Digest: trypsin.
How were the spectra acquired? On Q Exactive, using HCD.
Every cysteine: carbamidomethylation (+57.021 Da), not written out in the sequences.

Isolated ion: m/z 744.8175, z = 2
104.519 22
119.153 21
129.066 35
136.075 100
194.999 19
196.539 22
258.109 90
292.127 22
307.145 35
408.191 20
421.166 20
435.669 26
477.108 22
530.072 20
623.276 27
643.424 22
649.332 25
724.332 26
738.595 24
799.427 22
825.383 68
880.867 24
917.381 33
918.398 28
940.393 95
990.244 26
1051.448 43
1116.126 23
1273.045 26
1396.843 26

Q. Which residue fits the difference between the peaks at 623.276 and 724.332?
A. Here the gap is 101.056, a match for threonine (T) with its residue mass of 101.048.

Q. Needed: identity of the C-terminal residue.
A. Lysine (K)

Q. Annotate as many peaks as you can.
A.
* 307.15 = y2
* 408.19 = y3
* 623.28 = y6
* 724.33 = y7
* 825.38 = y8
* 940.39 = y9
* 129.07 = b2
* 258.11 = b3
* 421.17 = b4
* 1051.45 = y10-NH3
* 292.13 = int(YQ)
* 136.08 = Imm-Y

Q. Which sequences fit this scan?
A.
1. AGEYQDTTGSATCK, 0.99

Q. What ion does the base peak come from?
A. The peak at m/z 136.075 is Imm-Y: the immonium ion of tyrosine.

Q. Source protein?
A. TNFR-Cys domain-containing protein (TRIADDRAFT_51343, B3RIJ8, Trichoplax adhaerens), residues 3664 to 3677.

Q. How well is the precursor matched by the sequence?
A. Theory gives m/z 744.8172; the error is then +0.4 ppm.

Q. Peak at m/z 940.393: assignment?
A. m/z 940.393 represents y9, namely the last 9 residues (DTTGSATCK), charge 1+.